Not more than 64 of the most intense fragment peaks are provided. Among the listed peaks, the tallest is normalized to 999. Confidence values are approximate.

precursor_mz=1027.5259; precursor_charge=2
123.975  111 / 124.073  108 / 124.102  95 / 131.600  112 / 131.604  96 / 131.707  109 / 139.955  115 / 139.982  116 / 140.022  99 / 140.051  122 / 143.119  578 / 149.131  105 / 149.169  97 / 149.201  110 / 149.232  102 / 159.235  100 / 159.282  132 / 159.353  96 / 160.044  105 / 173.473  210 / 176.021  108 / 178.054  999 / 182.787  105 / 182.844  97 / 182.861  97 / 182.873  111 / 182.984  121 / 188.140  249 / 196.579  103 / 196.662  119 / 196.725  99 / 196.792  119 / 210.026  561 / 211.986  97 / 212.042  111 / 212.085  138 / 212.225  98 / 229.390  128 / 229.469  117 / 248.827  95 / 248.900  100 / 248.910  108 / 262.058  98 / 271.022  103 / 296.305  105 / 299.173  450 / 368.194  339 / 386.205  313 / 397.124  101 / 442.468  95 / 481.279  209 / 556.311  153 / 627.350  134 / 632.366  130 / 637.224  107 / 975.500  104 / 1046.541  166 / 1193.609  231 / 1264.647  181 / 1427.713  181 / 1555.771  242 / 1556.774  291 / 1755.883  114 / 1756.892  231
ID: (cam)-LQSIGAYAFAEVDKEVEK (confidence 70%)
Precursor neutral mass: 2053.037 Da
Peak labels: 632.366 -> y5+, 975.500 -> y8+, 1046.541 -> y9+, 1193.609 -> y10+, 1264.647 -> y11+, 1427.713 -> y12+, 1555.771 -> y14+, 1755.883 -> y16+, 299.173 -> b2+, 386.205 -> b3+, 556.311 -> b5+, 627.350 -> b6+, 368.194 -> b3-H2O+, 481.279 -> b4-H2O+, 143.119 -> a1+, 1556.774 -> y14+ isotope, 1756.892 -> y16+ isotope

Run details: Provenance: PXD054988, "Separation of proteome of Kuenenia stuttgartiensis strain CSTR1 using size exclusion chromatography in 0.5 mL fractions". Biological source: Candidatus Kuenenia stuttgartensis. Sample details: run type: fraction series; strain: CSTR1; material: cell extract; extract: size exclusion fraction F18 (0.5 mL); fraction: F18. Peptides were generated by digestion with trypsin. Setup: Orbitrap Fusion, HCD.